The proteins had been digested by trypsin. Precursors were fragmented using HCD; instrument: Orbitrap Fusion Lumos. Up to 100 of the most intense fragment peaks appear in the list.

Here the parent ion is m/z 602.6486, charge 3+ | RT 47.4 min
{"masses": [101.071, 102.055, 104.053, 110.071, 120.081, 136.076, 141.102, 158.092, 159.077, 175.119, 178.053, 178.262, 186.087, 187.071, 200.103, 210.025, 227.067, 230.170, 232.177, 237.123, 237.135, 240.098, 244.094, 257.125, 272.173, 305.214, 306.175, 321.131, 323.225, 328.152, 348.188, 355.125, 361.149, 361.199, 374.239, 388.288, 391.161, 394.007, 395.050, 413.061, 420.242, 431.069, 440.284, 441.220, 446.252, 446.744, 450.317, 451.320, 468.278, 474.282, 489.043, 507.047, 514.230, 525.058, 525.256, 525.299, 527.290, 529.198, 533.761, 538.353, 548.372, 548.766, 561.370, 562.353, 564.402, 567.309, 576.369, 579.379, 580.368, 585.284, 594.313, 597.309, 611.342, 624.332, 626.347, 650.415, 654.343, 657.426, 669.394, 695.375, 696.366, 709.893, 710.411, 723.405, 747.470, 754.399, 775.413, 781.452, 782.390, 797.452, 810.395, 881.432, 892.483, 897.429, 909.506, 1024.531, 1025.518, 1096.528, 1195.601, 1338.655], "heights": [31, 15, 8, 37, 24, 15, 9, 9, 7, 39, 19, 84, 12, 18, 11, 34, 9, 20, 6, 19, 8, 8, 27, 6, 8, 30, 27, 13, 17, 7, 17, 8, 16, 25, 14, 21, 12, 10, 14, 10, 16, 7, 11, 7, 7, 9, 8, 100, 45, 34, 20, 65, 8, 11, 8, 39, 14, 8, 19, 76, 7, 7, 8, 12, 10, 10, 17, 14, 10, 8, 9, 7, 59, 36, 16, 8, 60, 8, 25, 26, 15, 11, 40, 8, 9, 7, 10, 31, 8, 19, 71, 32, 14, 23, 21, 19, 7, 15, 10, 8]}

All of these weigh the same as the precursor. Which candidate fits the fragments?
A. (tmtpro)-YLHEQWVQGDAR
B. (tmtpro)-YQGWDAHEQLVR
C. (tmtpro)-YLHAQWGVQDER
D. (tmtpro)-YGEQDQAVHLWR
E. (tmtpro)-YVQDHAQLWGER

D
Looking at matched b and y ions, we get 3 for A, 4 for B, 3 for C, 16 for D and 3 for E.

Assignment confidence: 99%
Peak identities:
ion	m/z
imm. Q	101.071
imm. E	102.055
imm. H	110.071
imm. Y	136.076
y1-NH3	158.092
y1	175.119
whole tag	305.214
y4^2	306.175
y2	361.199
a1	440.284
y7-NH3^2	446.744
b1	468.278
y3	474.282
b2	525.299
y4-NH3	594.313
y4	611.342
a3	626.347
b3	654.343
y5	710.411
y6	781.452
y7-NH3	892.483
b5	897.429
y7	909.506
y8	1024.531
b7	1096.528
b8	1195.601
y11	1338.655